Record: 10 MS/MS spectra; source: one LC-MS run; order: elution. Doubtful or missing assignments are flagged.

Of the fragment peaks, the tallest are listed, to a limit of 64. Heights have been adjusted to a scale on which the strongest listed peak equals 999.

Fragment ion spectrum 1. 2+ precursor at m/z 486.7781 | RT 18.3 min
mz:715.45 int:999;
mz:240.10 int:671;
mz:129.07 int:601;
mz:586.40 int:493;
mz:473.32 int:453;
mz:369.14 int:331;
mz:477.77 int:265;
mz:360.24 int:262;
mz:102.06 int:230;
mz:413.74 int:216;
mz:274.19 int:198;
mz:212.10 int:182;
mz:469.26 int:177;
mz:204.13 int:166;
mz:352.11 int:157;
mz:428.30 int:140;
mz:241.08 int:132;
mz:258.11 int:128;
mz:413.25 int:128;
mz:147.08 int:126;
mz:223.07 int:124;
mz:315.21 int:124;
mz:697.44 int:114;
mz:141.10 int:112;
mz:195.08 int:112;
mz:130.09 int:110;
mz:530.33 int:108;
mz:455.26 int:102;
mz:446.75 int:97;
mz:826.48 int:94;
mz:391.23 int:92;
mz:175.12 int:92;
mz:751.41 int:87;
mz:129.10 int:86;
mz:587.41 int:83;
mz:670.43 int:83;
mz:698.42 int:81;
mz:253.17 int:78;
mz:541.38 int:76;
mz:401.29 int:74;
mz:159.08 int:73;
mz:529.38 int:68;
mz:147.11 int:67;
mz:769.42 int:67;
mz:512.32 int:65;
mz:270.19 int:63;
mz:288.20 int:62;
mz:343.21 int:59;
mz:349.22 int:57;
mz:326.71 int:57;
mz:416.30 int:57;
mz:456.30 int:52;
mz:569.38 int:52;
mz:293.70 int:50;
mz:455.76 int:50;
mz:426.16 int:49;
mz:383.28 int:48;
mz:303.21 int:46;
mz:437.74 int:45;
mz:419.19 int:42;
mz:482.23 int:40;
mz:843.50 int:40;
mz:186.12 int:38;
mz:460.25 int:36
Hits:
  EQADILKR - 95%
Modified residues: none
Molecular formula: C41H73N13O14
Calculated mass: 971.5400 Da
Precursor error: +1.7 ppm
Source protein: DUF2971 domain-containing protein (SAMEA1402399_03703, A0AB74QGQ3)
Position in protein: 104-111
Observed mass: 971.542 Da
Assigned peaks: 175.12 = y1, 303.21 = y2, 416.30 = y3, 529.38 = y4, 715.45 = y6, 843.50 = y7, 258.11 = b2, 697.44 = y6-H2O, 698.42 = y6-NH3, 349.22 = y6-H2O 2+, 826.48 = y7-NH3, 413.25 = y7-H2O 2+, 413.74 = y7-NH3 2+, 240.10 = b2-H2O, 241.08 = b2-NH3, 426.16 = b4-H2O, 102.06 = a1, 477.77 = parent-H2O 2+

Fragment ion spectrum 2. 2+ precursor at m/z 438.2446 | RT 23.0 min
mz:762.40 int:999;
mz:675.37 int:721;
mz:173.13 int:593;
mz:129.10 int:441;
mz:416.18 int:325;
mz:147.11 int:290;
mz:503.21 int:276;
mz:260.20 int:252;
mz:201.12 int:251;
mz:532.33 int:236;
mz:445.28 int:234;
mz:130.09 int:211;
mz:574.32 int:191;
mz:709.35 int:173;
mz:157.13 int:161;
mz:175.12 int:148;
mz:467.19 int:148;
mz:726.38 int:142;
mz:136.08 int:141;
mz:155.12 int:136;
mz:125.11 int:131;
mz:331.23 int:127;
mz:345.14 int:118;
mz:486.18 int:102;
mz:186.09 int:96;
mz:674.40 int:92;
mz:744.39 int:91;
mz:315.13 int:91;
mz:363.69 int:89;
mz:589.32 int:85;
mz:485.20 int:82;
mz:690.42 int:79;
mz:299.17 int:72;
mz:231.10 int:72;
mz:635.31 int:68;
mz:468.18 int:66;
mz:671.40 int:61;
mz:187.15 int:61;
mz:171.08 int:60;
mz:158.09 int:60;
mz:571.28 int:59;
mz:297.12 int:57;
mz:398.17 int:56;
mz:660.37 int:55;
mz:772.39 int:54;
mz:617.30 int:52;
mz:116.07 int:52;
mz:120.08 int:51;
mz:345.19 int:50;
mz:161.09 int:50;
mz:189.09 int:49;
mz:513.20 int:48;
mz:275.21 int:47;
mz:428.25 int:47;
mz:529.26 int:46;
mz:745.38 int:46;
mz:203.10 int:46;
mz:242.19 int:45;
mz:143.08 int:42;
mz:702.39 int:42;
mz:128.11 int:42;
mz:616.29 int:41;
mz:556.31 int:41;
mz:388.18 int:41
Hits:
  LSTENAIK - 99%
Modified residues: none
Molecular formula: C37H66N10O14
Calculated mass: 874.4760 Da
Precursor error: -1.5 ppm
Source protein: Selenocysteine-specific elongation factor (selB, Q182I0)
Position in protein: 487-494
Observed mass: 874.475 Da
Assigned peaks: 147.11 = y1, 260.20 = y2, 331.23 = y3, 445.28 = y4, 574.32 = y5, 675.37 = y6, 762.40 = y7, 201.12 = b2, 616.29 = b6, 129.10 = y1-H2O, 130.09 = y1-NH3, 242.19 = y2-H2O, 428.25 = y4-NH3, 556.31 = y5-H2O, 744.39 = y7-H2O, 173.13 = a2, 158.09 = internal NA-CO, 161.09 = internal ST-CO, 171.08 = internal ST-H2O, 186.09 = internal NA, 189.09 = internal ST, 203.10 = internal TE-CO, 231.10 = internal TE, 297.12 = internal ENA-H2O, 299.17 = internal NAI, 315.13 = internal ENA, 345.14 = internal TEN, 416.18 = internal TENA

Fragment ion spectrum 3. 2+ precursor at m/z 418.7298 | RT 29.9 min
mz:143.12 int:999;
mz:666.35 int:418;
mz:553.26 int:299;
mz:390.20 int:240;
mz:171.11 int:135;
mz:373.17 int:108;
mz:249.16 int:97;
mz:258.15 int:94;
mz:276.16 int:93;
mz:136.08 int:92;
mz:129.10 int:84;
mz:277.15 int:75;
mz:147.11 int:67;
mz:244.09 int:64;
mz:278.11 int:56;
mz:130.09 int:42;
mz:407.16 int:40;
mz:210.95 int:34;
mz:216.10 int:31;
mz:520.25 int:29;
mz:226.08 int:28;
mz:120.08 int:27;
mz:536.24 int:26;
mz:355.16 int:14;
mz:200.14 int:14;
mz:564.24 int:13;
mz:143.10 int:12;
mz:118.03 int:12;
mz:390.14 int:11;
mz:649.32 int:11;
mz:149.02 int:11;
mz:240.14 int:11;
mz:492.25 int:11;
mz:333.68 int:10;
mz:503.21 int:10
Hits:
  GILYNEK - 95%
Modified residues: none
Molecular formula: C38H61N9O12
Calculated mass: 835.4440 Da
Precursor error: +1.3 ppm
Source protein: Stage V sporulation protein D (Sporulation-specific penicillin-binding protein) (spoVD, Q182Z0)
Position in protein: 407-413
Observed mass: 835.445 Da
Assigned peaks: 147.11 = y1, 276.16 = y2, 390.20 = y3, 553.26 = y4, 666.35 = y5, 333.68 = y5 2+, 171.11 = b2, 129.10 = y1-H2O, 130.09 = y1-NH3, 258.15 = y2-H2O, 373.17 = y3-NH3, 536.24 = y4-NH3, 649.32 = y5-NH3, 143.12 = a2, 216.10 = internal NE-CO, 226.08 = internal NE-H2O, 244.09 = internal NE, 249.16 = internal LY-CO, 277.15 = internal LY, 278.11 = internal YN, 407.16 = internal YNE, 136.08 = immonium Y

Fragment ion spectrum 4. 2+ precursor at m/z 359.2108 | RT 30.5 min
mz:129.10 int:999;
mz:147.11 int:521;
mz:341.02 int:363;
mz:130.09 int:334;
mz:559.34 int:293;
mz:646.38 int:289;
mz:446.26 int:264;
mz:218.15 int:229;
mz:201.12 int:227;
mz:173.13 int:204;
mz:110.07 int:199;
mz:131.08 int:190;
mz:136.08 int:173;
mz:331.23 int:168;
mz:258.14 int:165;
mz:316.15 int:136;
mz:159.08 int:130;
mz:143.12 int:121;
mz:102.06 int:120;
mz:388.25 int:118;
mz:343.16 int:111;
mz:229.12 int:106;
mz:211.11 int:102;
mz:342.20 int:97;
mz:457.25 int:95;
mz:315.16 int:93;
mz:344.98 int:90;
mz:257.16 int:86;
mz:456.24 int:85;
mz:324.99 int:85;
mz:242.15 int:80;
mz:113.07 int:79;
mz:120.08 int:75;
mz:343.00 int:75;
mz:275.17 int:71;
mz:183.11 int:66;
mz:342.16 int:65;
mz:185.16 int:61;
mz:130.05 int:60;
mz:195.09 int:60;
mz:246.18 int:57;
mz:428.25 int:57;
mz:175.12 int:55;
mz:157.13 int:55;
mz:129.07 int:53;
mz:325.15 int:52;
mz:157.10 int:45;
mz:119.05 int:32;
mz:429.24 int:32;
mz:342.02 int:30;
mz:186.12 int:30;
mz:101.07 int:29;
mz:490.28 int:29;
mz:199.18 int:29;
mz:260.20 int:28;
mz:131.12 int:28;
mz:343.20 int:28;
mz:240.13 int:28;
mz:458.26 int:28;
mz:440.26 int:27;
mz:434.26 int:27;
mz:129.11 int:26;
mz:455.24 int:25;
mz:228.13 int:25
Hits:
  ASLDLAK - 95%
Modified residues: none
Molecular formula: C31H56N8O11
Calculated mass: 716.4069 Da
Precursor error: +0.3 ppm
Source protein: Lipoprotein (CD630_24060, Q181Z0)
Position in protein: 103-109
Observed mass: 716.407 Da
Assigned peaks: 147.11 = y1, 218.15 = y2, 331.23 = y3, 446.26 = y4, 559.34 = y5, 646.38 = y6, 159.08 = b2, 129.10 = y1-H2O, 130.09 = y1-NH3, 201.12 = y2-NH3, 428.25 = y4-H2O, 131.08 = a2, 316.15 = internal SLD, 342.20 = internal LDL

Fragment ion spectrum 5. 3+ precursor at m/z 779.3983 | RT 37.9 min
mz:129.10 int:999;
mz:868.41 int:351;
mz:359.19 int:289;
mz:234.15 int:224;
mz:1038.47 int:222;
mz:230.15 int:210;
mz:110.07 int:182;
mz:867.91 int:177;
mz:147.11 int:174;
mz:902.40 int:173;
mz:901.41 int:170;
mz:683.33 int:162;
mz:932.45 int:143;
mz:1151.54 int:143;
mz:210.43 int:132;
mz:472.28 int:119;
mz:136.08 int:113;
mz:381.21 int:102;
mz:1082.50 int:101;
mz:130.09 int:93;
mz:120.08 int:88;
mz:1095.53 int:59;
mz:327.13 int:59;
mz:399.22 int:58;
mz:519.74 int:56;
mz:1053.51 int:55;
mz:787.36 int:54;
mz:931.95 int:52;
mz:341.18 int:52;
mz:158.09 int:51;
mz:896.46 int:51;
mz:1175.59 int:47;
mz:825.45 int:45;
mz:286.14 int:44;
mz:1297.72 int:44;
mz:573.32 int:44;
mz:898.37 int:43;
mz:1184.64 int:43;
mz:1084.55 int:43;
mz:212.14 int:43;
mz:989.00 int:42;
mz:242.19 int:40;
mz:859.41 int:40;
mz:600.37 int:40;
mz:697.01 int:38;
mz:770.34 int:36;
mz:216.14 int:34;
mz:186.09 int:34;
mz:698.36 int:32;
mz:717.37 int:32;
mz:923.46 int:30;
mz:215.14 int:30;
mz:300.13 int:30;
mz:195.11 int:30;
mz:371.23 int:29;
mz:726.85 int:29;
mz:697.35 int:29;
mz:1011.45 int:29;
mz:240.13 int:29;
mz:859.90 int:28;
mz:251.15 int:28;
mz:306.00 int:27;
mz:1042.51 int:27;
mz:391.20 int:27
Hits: none found
Observed mass: 2335.173 Da

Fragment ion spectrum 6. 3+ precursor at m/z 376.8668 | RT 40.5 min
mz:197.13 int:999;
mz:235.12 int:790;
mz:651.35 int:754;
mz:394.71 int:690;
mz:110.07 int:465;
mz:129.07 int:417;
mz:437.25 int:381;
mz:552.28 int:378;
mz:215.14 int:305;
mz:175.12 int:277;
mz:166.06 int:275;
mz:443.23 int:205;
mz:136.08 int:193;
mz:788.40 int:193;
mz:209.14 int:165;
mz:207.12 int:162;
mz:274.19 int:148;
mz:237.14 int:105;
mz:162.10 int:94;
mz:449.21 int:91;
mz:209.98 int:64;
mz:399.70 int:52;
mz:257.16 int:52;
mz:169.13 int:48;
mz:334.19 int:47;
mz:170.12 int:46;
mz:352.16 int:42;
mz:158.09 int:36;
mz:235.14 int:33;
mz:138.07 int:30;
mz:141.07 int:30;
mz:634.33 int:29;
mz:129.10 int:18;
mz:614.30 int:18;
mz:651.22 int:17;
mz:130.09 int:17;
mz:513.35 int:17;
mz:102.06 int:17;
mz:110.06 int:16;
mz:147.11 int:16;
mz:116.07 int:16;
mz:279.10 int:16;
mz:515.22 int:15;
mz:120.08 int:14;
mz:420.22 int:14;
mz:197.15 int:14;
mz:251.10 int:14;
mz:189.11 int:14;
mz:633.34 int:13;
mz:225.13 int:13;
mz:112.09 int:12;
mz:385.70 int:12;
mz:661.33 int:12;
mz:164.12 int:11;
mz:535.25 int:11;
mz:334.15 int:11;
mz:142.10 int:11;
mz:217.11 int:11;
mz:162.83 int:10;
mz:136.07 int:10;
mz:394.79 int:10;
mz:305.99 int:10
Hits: no reliable match
Observed mass: 1127.579 Da

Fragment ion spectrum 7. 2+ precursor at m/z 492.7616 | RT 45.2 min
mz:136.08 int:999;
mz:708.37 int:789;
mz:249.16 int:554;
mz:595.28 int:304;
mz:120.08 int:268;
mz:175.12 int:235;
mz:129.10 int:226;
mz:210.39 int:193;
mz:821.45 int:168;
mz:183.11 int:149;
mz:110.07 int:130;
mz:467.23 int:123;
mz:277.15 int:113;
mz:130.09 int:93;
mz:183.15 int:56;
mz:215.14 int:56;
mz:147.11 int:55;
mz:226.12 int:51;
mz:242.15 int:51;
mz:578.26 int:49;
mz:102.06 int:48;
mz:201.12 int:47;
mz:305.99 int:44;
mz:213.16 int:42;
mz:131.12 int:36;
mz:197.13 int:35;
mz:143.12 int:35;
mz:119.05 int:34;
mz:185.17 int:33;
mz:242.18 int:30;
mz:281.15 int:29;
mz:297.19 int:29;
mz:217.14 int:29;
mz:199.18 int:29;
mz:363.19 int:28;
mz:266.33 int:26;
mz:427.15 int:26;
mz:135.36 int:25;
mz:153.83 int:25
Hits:
  YLLQYER - 90%
Modified residues: none
Molecular formula: C46H69N11O13
Calculated mass: 983.5076 Da
Precursor error: +1.0 ppm
Source protein: Alpha-amylase (CD630_04680, Q188R1)
Position in protein: 336-342
Observed mass: 983.509 Da
Assigned peaks: 175.12 = y1, 467.23 = y3, 595.28 = y4, 708.37 = y5, 821.45 = y6, 277.15 = b2, 249.16 = a2, 242.15 = internal LQ, 102.06 = immonium E, 136.08 = immonium Y

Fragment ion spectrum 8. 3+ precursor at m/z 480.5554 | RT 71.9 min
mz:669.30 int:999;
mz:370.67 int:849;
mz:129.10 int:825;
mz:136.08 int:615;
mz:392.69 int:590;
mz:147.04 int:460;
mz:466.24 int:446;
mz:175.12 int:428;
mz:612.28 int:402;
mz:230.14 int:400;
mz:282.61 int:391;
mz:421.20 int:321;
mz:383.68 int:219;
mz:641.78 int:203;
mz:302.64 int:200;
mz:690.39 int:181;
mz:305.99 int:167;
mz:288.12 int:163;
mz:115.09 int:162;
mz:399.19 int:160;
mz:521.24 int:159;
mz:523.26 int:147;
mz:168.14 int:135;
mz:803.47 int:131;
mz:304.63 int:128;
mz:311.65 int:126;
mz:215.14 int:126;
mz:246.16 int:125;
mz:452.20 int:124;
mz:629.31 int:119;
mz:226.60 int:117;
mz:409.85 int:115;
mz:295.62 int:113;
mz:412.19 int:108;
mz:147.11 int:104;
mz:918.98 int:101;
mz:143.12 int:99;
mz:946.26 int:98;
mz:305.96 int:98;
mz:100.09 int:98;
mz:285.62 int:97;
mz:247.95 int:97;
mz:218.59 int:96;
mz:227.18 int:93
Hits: unknown
Observed mass: 1438.644 Da

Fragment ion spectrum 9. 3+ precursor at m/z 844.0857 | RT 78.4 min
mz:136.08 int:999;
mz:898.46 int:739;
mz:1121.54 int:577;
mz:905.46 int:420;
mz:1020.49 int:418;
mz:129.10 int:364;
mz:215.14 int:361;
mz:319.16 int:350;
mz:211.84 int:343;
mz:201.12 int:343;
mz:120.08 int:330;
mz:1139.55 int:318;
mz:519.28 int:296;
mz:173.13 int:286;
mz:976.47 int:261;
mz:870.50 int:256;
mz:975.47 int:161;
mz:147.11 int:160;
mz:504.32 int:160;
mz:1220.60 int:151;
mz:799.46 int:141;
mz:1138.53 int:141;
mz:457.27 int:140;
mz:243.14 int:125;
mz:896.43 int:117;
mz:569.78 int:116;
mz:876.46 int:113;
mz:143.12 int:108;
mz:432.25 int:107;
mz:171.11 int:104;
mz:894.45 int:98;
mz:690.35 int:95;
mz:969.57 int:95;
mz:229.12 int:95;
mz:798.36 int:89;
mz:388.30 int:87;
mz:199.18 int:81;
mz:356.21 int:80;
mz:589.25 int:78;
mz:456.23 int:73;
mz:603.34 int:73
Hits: no reliable match
Observed mass: 2529.235 Da

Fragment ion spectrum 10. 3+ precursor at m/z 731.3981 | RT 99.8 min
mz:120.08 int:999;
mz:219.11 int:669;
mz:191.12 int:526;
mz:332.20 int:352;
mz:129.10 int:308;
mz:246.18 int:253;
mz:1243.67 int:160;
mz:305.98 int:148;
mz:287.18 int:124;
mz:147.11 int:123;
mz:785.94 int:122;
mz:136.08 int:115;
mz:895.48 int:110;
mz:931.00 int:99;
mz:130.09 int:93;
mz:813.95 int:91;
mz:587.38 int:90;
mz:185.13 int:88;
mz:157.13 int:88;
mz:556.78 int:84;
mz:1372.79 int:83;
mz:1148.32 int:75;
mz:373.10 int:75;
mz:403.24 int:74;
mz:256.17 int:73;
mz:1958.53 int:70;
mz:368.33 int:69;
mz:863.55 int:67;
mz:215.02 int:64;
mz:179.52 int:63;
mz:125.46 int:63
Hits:
  FALAYGPTKGEDELLDLLVK - 90%
Modified residues: none
Molecular formula: C102H162N22O31
Calculated mass: 2191.1776 Da
Precursor error: -2.4 ppm
Source protein: Pyridoxal phosphate-dependent transferase (CD630_24240, Q182A9)
Position in protein: 64-83
Observed mass: 2191.172 Da
Assigned peaks: 147.11 = y1, 246.18 = y2, 587.38 = y5, 1243.67 = y11, 813.95 = y15 2+, 895.48 = y16 2+, 931.00 = y17 2+, 219.11 = b2, 332.20 = b3, 403.24 = b4, 129.10 = y1-H2O, 130.09 = y1-NH3, 191.12 = a2, 157.13 = internal AL-CO, 185.13 = internal AL, 256.17 = internal ALA, 120.08 = immonium F, 136.08 = immonium Y

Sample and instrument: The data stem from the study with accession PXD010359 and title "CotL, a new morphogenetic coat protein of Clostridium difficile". Organism: Clostridioides difficile 630. Spore protein pellets in 8 M urea/100 mM NH4HCO3, sonicated, reduced (TCEP), alkylated (iodoacetamide), digested with Lys-C then trypsin, C18 desalted; nLC-1000 coupled to Q Exactive HF, DDA. Recorded for this sample: strain: 630; material: spores; extract: total spore proteins, urea 8 M. The protease used was trypsin. The peptide ions were fragmented by HCD; the mass spectrometer was Q Exactive HF.